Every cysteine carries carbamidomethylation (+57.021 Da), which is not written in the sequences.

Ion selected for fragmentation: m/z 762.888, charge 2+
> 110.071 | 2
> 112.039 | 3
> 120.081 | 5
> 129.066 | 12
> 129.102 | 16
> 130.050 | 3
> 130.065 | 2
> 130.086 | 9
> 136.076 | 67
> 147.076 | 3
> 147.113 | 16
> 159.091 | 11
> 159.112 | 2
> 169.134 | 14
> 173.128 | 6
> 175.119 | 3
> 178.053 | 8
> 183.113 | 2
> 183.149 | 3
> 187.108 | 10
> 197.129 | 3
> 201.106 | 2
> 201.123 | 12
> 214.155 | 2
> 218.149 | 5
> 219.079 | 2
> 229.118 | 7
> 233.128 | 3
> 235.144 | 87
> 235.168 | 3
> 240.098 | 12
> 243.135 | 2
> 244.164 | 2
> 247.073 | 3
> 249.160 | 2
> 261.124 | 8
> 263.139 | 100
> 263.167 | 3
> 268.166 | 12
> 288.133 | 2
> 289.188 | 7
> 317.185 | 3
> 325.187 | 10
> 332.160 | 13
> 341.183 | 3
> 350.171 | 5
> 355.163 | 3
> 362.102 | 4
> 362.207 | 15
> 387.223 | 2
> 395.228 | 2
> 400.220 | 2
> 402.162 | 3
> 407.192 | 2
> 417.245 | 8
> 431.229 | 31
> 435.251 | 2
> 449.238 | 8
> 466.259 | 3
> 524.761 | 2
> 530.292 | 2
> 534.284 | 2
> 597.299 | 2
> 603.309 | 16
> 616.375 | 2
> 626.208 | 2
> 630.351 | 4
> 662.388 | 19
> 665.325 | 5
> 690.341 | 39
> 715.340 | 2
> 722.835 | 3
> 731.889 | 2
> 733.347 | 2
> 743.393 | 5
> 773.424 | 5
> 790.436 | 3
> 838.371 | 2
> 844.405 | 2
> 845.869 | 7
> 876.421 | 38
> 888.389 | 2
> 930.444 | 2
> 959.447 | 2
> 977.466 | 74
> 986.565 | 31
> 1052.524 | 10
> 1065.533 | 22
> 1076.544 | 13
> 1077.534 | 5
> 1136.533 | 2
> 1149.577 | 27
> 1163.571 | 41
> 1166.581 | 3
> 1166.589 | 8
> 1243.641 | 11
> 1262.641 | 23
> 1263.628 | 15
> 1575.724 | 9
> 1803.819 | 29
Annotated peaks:
  147.113 y1 +K
  218.149 y2 +A
  289.188 y3 +A
  417.245 y4 +Q
  603.309 y6 +GE
  690.341 y7 +S
  876.421 y8 +W
  977.466 y9 +T
  1076.544 y10 +V
  1163.571 y11 +S
  1262.641 y12 +V
  263.139 b2 +YV
  362.207 b3 +V
  449.238 b4 +S
  129.102 y1-H2O
  130.086 y1-NH3
  201.123 y2-NH3
  400.220 y4-NH3
  431.229 b4-H2O
  530.292 b5-H2O
  235.144 a2
  159.112 int. VS-CO
  187.108 int. VS
  288.133 int. TW
  387.223 int. VSVT
  402.162 int. SGEQ
  136.076 immonium Y
  159.091 immonium W
Best candidate: YVVSVTWSGEQAAK (prob. 99%)
Calculated mass: 1523.7620 Da; Backbone bonds with an ion: 11 of 13; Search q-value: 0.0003; Protein: Calponin-homology (CH) domain-containing protein (NEMVEDRAFT_v1g239614, A7RNL3); Protein positions: 979-992; Protein's organism: Nematostella vectensis; Neutral mass: 1523.761 Da; Residues whose order the peaks leave open: Y1-V2, G9-E10

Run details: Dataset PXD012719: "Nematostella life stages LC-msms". The biological material was derived from Nematostella vectensis. Proteins were digested with trypsin. Measured on Q Exactive. Peaks come from MaxQuant's processed lists, in which most multiply charged fragments are given as 1+.